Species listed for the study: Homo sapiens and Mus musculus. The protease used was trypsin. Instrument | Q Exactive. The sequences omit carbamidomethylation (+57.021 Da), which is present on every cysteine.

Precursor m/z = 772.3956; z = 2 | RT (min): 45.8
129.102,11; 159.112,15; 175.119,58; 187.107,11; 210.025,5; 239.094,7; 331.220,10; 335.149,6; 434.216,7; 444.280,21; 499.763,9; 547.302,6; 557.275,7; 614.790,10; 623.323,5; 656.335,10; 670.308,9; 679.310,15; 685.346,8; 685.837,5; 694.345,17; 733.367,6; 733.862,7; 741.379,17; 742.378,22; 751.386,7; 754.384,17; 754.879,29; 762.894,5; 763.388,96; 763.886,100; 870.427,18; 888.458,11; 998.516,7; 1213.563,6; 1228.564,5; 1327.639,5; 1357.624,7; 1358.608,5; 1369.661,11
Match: unidentified